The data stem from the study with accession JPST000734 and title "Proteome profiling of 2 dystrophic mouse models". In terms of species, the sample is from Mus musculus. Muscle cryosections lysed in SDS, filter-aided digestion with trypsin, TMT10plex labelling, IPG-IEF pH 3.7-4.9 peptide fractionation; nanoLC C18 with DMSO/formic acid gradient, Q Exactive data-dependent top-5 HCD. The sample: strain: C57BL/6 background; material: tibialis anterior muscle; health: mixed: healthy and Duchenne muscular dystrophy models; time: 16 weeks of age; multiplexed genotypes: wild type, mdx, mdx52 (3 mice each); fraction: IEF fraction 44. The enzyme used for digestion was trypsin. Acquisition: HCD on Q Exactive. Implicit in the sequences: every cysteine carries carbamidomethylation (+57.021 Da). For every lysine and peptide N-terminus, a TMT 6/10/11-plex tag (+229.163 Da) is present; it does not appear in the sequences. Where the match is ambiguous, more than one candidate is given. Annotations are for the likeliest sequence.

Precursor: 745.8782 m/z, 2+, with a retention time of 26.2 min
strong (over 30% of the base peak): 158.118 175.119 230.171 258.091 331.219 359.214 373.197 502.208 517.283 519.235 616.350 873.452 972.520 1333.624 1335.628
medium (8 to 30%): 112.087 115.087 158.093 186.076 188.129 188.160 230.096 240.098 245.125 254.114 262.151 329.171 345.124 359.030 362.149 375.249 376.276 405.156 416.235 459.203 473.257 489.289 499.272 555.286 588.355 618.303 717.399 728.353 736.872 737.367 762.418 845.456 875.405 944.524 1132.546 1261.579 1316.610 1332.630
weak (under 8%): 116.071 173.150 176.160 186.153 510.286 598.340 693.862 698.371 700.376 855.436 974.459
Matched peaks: 175.119 = y1 | 262.151 = y2 | 519.235 = y4 | 618.303 = y5 | 875.405 = y7 | 1132.546 = y10 | 359.214 = b1 | 416.235 = b2 | 517.283 = b3 | 616.350 = b4 | 873.452 = b6 | 972.520 = b7 | 158.093 = y1-NH3 | 245.125 = y2-NH3 | 405.156 = y3-NH3 | 502.208 = y4-NH3 | 728.353 = y6-H2O | 499.272 = b3-H2O | 598.340 = b4-H2O | 855.436 = b6-H2O | 331.219 = a1 | 489.289 = a3 | 588.355 = a4 | 845.456 = a6 | 944.524 = a7 | 736.872 = p-H2O^2+ | 737.367 = p-NH3^2+ | 230.096 = internal-PC-CO | 258.091 = internal-PC | 345.124 = internal-PCS | 112.087 = R-NH3 immonium | 230.171 = whole tag
Hits:
1. EGTVEQVPCSR [99%]
Mods: only the fixed ones | Elemental formula: C58[13C]4H104N17[15N]O22S | Monoisotopic mass: 1489.7398 Da | Error: +1.4 ppm | Matched intensity: 64% | Bond coverage: 8 of 10 | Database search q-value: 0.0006 | Protein: Rab proteins geranylgeranyltransferase component A 1 (Chm, Q9QXG2) | Protein's organism: Mus musculus | Measured neutral mass: 1489.742 Da | Residues the ladder does not order: E5-Q6, P8-C9